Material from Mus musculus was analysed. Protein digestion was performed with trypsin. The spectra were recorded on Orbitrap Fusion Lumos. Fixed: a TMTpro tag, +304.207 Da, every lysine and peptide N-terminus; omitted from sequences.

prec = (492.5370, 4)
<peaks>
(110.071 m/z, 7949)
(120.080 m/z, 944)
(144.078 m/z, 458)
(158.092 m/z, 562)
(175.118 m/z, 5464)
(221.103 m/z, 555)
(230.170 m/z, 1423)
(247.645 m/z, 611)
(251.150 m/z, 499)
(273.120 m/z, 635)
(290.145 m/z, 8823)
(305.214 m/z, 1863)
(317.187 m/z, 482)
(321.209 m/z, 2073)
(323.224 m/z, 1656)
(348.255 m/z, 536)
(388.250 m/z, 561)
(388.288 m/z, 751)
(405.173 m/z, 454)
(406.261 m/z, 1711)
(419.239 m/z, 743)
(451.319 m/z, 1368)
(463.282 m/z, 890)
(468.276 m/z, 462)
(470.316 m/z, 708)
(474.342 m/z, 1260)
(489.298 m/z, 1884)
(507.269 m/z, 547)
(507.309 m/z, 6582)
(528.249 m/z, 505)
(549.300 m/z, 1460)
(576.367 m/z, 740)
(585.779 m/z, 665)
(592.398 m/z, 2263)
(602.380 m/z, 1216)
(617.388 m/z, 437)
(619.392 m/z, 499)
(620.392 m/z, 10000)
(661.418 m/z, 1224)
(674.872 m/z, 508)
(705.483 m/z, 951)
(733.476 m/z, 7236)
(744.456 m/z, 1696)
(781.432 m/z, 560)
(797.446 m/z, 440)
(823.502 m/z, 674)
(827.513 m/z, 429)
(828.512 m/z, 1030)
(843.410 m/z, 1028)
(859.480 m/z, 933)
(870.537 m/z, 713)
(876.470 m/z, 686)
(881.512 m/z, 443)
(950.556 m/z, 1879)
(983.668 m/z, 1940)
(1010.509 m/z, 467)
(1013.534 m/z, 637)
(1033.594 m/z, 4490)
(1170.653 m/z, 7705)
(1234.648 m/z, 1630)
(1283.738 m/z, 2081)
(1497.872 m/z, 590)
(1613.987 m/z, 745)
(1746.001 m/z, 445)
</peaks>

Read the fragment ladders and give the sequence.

Converting the precursor at m/z 492.5370 (4+) to neutral mass gives 1966.119 Da.

y series from the C-terminal end, starting value H2O + H+ (19.018):
y1 175.118: +156.100 = R
y2 290.145: +115.027 = D
y3 405.173: +115.028 = D
y5 950.556: +545.383 = possibly K(+304.21) + L/I
y7 1234.648: +284.092 = possibly H + M(+15.99)
Delta mass, final y ion to intact peptide (MH+): 732.48 = residues not identified by this step

b series, reading in from the N-terminus, initial value a proton (1.007):
b1 406.261: +405.254 = T with the terminal +304.21
b2 507.309: +101.048 = T
b3 620.392: +113.083 = L/I
b4 733.476: +113.084 = L/I
b5 870.537: +137.061 = H

b 870.537 plus y 950.556 differs from the neutral mass plus two protons by 147.04 = M(+15.99)

Result: TTLLHM(+15.99)[545.383 Da]DDR, incomplete where a mass is shown. Any L could be I.

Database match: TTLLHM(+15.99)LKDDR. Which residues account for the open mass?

LK(+304.21) accounts for the 545.383 gap (calc. 545.386).
Peptide mass: 1966.117 Da (calculated).

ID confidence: almost certain
Ions assigned: y1 175.118 | y2 290.145 | y3 405.173 | y4++ 419.239 | y5 950.556 | y6++ 549.300 | y7 1234.648 | y10++ 781.432 | b1 406.261 | b2 507.309 | b3 620.392 | b4 733.476 | b5 870.537 | y1-NH3 158.092 | y2-NH3 273.120 | y6-CH4SO 1033.594 | y7-CH4SO 1170.653 | y8-CH4SO 1283.738 | y10-CH4SO 1497.872 | b2-H2O 489.298 | b3-H2O 602.380 | b9-CH4SO 1613.987 | a3 592.398 | a4 705.483 | int. LH 251.150 | int. LKD 661.418 | imm. H 110.071 | intact tag 305.214